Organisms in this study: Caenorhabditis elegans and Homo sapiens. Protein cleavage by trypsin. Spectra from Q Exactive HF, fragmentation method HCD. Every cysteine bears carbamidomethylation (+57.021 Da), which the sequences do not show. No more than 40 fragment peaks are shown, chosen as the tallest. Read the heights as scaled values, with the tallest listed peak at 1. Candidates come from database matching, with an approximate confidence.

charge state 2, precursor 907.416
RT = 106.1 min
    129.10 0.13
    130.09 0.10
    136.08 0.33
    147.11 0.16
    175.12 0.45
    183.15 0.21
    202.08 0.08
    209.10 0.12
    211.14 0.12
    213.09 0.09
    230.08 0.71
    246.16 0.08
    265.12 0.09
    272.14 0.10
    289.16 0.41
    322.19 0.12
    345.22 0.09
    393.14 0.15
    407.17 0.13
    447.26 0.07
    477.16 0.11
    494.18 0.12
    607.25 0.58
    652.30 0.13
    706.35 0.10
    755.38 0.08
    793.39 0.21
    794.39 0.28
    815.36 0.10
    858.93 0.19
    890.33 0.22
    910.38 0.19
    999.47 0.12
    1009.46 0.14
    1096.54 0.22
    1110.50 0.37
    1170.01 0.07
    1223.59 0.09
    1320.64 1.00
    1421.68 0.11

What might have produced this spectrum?
DNYTPITVNSEEEFR (prob. 0.99)

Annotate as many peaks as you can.
y1 at 175.12, y2 at 322.19, y7 at 910.38, y8 at 1009.46, y9 at 1110.50, y10 at 1223.59, y11 at 1320.64, y12 at 1421.68, b2 at 230.08, b3 at 393.14, b4 at 494.18, y11-NH3(2+) at 652.30, b4-NH3 at 477.16, a2 at 202.08, internal PI-CO at 183.15, internal PI at 211.14, internal YT at 265.12, Y immonium at 136.08

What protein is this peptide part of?
Exocyst complex component 6 (sec-15, Q18286, Caenorhabditis elegans), residues 464 to 478.